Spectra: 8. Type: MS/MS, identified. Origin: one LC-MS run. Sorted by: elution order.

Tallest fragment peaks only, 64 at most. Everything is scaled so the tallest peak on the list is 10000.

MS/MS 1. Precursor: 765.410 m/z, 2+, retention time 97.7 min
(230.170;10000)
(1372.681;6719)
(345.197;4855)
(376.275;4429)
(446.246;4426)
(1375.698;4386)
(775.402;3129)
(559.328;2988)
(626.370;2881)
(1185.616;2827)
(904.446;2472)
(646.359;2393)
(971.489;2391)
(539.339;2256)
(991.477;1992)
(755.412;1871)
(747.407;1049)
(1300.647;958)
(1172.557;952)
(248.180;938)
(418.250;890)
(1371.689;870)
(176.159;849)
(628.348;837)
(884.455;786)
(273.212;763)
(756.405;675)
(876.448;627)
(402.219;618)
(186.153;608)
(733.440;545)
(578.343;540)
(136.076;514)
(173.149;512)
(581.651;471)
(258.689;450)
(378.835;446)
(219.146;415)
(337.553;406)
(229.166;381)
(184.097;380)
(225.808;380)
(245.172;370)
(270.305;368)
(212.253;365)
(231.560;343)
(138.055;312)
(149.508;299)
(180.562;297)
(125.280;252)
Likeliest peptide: [TMT6plex]-DTLSEESYK[TMT6plex] (0.99)
Calculated mass: 1528.8026 Da | Bonds covered: 8 of 8 | Neutral mass: 1528.805 Da | Termini: one end was not made by the enzyme | Residues whose order the peaks leave open: none
Peak identities: {"imm(Y)": 136.08, "whole tag": 230.17, "b1": 345.20, "y1": 376.28, "a2": 418.25, "b2": 446.25, "y2": 539.34, "b3": 559.33, "y3": 626.37, "b4-18": 628.35, "b4": 646.36, "a5": 747.41, "y4": 755.41, "parent-18(2+)": 756.41, "b5": 775.40, "a6": 876.45, "y5": 884.46, "b6": 904.45, "y6": 971.49, "b7": 991.48, "y8": 1185.62}

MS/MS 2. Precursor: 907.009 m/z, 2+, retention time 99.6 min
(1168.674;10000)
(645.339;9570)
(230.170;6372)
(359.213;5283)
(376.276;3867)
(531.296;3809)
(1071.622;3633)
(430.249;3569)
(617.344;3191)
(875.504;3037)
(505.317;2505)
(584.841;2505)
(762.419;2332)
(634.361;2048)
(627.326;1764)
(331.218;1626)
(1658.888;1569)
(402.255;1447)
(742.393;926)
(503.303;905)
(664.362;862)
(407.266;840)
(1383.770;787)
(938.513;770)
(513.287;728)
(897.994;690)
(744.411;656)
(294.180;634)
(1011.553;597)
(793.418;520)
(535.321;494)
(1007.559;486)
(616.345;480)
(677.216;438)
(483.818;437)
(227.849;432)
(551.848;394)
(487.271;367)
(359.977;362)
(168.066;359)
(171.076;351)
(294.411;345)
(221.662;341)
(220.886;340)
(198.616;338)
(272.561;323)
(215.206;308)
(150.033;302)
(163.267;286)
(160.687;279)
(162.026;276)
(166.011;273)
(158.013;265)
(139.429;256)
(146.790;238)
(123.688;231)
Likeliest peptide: [TMT6plex]-EATNPPVIQEEK[TMT6plex] (0.99)
Calculated mass: 1812.0035 Da | Bonds covered: 10 of 11 | From protein: Protein disulfide-isomerase A3 (PDIA3, P30101) | Species: Homo sapiens | Neutral mass: 1812.003 Da | Residues whose order the peaks leave open: P6-V7
Peak identities: {"whole tag": 230.17, "PPV internal": 294.18, "a1": 331.22, "b1": 359.21, "y1": 376.28, "a2": 402.26, "PPVI internal": 407.27, "b2": 430.25, "a3": 503.30, "y2": 505.32, "b3-18": 513.29, "b3": 531.30, "PPVIQ internal": 535.32, "y8(2+)": 584.84, "y3-18": 616.35, "a4": 617.34, "b4-18": 627.33, "y3": 634.36, "b4": 645.34, "PPVIQE internal": 664.36, "b5": 742.39, "y4-18": 744.41, "y4": 762.42, "y5": 875.50, "parent-18(2+)": 897.99, "b7": 938.51, "y7": 1071.62, "y8": 1168.67, "y10": 1383.77}

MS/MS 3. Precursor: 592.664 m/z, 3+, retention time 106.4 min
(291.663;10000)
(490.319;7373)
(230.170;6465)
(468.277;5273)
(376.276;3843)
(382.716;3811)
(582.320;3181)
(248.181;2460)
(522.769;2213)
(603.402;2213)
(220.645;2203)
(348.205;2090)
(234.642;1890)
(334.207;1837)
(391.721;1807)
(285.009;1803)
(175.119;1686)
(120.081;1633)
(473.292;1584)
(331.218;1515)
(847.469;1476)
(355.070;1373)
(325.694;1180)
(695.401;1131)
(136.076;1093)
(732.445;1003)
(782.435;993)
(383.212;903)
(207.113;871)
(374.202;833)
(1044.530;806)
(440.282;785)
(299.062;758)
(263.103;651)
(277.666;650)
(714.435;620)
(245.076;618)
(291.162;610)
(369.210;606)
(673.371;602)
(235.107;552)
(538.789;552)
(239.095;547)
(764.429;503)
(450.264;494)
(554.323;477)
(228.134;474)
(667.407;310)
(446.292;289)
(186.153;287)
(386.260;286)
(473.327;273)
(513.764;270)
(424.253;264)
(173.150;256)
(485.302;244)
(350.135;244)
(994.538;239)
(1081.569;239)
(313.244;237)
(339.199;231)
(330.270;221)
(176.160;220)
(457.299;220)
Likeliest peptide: [TMT6plex]-THNLSFDEINK[TMT6plex] (0.99)
Calculated mass: 1774.9619 Da | Bonds covered: 10 of 10 | From protein: Alcohol dehydrogenase class-3 (ADH5, P11766) | Species: Homo sapiens | Neutral mass: 1774.970 Da | Termini: one end was not made by the enzyme | Residues whose order the peaks leave open: none
Peak identities: {"imm(F)": 120.08, "SF-28 internal": 207.11, "NL internal": 228.13, "whole tag": 230.17, "b2(2+)": 234.64, "SF internal": 235.11, "DE internal": 245.08, "FD internal": 263.10, "b3(2+)": 291.66, "b1": 331.22, "b4-18(2+)": 339.20, "b4(2+)": 348.21, "SFD internal": 350.14, "y1": 376.28, "b5-18(2+)": 382.72, "b5-17(2+)": 383.21, "b5(2+)": 391.72, "a2": 440.28, "b2-18": 450.26, "b2": 468.28, "y2-17": 473.29, "y2": 490.32, "b7-18(2+)": 513.76, "b7(2+)": 522.77, "a3": 554.32, "b3": 582.32, "y3": 603.40, "a4": 667.41, "b4": 695.40, "y4-18": 714.44, "y4": 732.45, "b5-18": 764.43, "b5": 782.44, "y5": 847.47, "y6": 994.54, "b7": 1044.53, "y7": 1081.57}

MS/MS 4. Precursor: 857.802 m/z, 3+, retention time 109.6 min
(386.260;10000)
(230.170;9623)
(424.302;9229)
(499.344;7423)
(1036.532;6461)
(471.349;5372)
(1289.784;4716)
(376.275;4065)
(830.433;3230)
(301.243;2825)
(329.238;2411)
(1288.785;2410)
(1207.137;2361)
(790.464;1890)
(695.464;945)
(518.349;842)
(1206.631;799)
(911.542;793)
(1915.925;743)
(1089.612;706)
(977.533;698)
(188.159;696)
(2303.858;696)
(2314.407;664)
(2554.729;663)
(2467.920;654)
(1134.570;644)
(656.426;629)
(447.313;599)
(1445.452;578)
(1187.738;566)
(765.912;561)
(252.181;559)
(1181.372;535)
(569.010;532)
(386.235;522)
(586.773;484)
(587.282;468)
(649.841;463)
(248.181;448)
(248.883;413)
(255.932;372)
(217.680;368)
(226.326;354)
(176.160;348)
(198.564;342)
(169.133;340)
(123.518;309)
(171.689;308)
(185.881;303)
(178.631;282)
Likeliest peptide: [TMT6plex]-VGIPVTDENGNRLGESANAAK[TMT6plex] picked at isotope +1 (0.99)
Calculated mass: 2569.3866 Da | Bonds covered: 11 of 20 | From protein: Sideroflexin-1 (SFXN1, Q9H9B4) | Species: Homo sapiens | Neutral mass: 2570.384 Da (M+1 peak) | Residues whose order the peaks leave open: P4-V5, T6-D7, N9-R12, L13-E15, S16-N18
Peak identities: {"whole tag": 230.17, "a1": 301.24, "b1": 329.24, "y1": 376.28, "b2": 386.26, "y2": 447.31, "a3": 471.35, "b3": 499.34, "y3": 518.35, "b5": 695.46, "y13(2+)": 765.91, "y6": 790.46, "y14(2+)": 830.43, "b7": 911.54, "y18(2+)": 1036.53, "y9": 1089.61}

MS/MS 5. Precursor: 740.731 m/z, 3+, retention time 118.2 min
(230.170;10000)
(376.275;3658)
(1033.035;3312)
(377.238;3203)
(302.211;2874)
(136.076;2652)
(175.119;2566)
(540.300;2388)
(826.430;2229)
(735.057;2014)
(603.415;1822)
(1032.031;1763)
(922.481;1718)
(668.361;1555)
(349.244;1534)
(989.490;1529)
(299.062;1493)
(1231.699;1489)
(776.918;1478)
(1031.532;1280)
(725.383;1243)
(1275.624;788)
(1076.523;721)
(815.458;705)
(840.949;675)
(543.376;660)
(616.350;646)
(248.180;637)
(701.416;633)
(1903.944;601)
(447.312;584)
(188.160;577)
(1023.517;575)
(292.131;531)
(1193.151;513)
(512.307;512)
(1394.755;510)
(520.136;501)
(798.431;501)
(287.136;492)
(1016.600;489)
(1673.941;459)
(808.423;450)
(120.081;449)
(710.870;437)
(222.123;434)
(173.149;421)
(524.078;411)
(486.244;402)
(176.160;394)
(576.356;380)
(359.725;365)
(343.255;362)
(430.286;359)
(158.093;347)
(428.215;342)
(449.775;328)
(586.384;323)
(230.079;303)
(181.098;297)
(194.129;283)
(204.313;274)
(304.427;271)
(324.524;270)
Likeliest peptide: [TMT6plex]-FYQGTYSQALNDAK[TMT6plex]R (0.99)
Calculated mass: 2219.1741 Da | Bonds covered: 12 of 14 | From protein: FAS-associated factor 2 (FAF2, Q96CS3) | Species: Homo sapiens | Neutral mass: 2219.171 Da | Termini: one end was not made by the enzyme | Residues whose order the peaks leave open: L10-N11, A13-K14
Peak identities: {"imm(F)": 120.08, "imm(Y)": 136.08, "y1-17": 158.09, "y1": 175.12, "ND internal": 230.08, "whole tag": 230.17, "QGT internal": 287.14, "YQ internal": 292.13, "y3(2+)": 302.21, "a1": 349.24, "y4(2+)": 359.73, "b1": 377.24, "a2": 512.31, "b2": 540.30, "y3-17": 586.38, "y3": 603.42, "y9(2+)": 616.35, "b3": 668.36, "y4-17": 701.42, "b4": 725.38, "parent-17(3+)": 735.06, "y12(2+)": 776.92, "a5": 798.43, "b5-18": 808.42, "y5-17": 815.46, "b5": 826.43, "y13(2+)": 840.95, "y14(2+)": 922.48, "b6": 989.49, "y7": 1016.60, "b7": 1076.52, "y9": 1231.70, "b9": 1275.62, "y10": 1394.76}

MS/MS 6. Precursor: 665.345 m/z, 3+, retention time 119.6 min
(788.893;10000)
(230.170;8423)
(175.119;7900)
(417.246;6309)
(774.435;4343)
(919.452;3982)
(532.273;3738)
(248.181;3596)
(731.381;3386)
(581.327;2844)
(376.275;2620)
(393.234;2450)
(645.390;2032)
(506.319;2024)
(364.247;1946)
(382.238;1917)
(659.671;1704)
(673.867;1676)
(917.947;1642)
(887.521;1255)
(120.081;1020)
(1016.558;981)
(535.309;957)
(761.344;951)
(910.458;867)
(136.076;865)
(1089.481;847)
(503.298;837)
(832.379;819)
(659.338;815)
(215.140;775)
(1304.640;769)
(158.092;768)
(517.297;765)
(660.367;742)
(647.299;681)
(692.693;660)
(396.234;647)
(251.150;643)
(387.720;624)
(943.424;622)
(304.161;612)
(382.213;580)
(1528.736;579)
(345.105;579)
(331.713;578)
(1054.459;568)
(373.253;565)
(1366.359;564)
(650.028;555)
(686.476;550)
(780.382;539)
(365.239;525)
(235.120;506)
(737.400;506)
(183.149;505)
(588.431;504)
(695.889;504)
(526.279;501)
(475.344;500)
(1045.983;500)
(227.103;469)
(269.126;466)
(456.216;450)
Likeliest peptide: [TMT6plex]-YIRELEQANDDLER picked at isotope +1 (0.99)
Calculated mass: 1992.0115 Da | Bonds covered: 13 of 13 | From protein: Nuclear distribution protein nudE homolog 1 (NDE1, Q9NXR1) | Species: Homo sapiens | Neutral mass: 1993.013 Da (M+1 peak) | Residues whose order the peaks leave open: none
Peak identities: {"imm(Y)": 136.08, "y1-17": 158.09, "y1": 175.12, "whole tag": 230.17, "y2": 304.16, "b3(2+)": 331.71, "NDD internal": 345.11, "a1": 365.24, "b4-17(2+)": 387.72, "b1": 393.23, "b4(2+)": 396.23, "y3": 417.25, "b2": 506.32, "b6(2+)": 517.30, "y4": 532.27, "b7(2+)": 581.33, "b3-17": 645.39, "y5": 647.30, "parent-17(3+)": 659.34, "parent-17(3+) M+1": 659.67, "b9(2+)": 673.87, "b10(2+)": 731.38, "y6": 761.34, "b4-17": 774.44, "b11-17(2+)": 780.38, "b11(2+)": 788.89, "y7": 832.38, "b5-17": 887.52, "b6-17": 1016.56, "y9": 1089.48}

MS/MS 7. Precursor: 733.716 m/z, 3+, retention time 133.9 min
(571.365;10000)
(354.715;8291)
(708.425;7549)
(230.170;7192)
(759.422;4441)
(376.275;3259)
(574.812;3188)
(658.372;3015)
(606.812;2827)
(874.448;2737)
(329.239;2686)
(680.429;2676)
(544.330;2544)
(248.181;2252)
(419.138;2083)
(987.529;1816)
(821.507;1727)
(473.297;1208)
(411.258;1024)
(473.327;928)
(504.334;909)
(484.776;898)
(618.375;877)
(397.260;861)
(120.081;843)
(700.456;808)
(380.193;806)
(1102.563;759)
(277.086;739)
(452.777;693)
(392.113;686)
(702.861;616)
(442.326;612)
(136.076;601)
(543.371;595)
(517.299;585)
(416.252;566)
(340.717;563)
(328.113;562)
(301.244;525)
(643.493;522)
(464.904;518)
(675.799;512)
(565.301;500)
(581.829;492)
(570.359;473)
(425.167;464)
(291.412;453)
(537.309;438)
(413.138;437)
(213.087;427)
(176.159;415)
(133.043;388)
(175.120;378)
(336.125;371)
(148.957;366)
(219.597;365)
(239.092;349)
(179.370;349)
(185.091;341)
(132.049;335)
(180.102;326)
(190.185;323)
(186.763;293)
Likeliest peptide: [TMT6plex]-VIEHIM[Oxidation]EDLDTNAD[Dehydrated]K[TMT6plex] (0.90)
Calculated mass: 2198.1295 Da | Bonds covered: 14 of 14 | From protein: Protein S100-A9 (S100A9, P06702) | Species: Homo sapiens | Neutral mass: 2198.126 Da | Residues whose order the peaks leave open: none
Peak identities: {"whole tag": 230.17, "M[Oxidation]E internal": 277.09, "a1": 301.24, "b1": 329.24, "b4(2+)": 354.72, "y1": 376.28, "IEH internal": 380.19, "M[Oxidation]ED internal": 392.11, "b5(2+)": 411.26, "b2": 442.33, "y2": 473.30, "b6(2+)": 484.78, "a3": 543.37, "y3": 544.33, "b3": 571.37, "b8(2+)": 606.81, "y4": 658.37, "a4": 680.43, "b4": 708.43, "y5": 759.42, "b5": 821.51, "y6": 874.45, "y7": 987.53, "y8": 1102.56}

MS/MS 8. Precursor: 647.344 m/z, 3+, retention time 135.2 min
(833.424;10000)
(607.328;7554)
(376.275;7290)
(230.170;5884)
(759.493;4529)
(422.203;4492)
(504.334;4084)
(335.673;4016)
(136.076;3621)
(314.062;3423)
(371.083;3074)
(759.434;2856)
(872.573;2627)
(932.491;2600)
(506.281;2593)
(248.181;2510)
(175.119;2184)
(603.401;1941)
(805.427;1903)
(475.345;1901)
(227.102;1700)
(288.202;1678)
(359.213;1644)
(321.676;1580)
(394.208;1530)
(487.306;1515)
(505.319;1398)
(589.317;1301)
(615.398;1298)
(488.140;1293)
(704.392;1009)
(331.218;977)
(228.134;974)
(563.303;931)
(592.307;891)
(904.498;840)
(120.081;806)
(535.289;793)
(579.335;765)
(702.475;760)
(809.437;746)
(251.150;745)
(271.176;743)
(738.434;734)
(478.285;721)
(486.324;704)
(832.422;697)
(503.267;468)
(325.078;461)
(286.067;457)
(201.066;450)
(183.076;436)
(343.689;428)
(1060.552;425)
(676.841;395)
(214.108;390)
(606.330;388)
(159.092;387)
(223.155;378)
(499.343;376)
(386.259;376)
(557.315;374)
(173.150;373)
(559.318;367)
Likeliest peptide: [TMT6plex]-EFTPEVQASW[Dioxidation]QK[TMT6plex] (0.90)
Calculated mass: 1939.0093 Da | Bonds covered: 9 of 11 | Neutral mass: 1939.010 Da | Residues whose order the peaks leave open: P4-E5, S9-W10
Peak identities: {"imm(F)": 120.08, "imm(W)": 159.09, "whole tag": 230.17, "a1": 331.22, "b1": 359.21, "y1": 376.28, "a2": 478.29, "y2-18": 486.32, "y2-17": 487.31, "y2": 504.33, "b2": 506.28, "a3": 579.34, "b3-18": 589.32, "b3": 607.33, "y3-18": 704.39, "a5": 805.43, "y4": 809.44, "b5": 833.42, "a6": 904.50, "b6": 932.49, "b7": 1060.55}

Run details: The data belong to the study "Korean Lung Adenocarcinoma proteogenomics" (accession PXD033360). Sampled organism(s): Homo sapiens. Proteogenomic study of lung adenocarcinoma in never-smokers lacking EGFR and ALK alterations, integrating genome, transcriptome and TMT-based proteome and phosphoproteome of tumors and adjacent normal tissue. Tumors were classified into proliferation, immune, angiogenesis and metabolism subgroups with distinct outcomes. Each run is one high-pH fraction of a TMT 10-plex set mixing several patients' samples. The sample: material: lung tissue; clinical group: never-smoker lung adenocarcinoma without EGFR or ALK alteration; extract: tryptic peptides, high-pH reversed-phase fraction, global proteome; fraction: 12. The protein sample was treated with trypsin for digestion. Fragmentation by HCD; spectra measured on Q Exactive.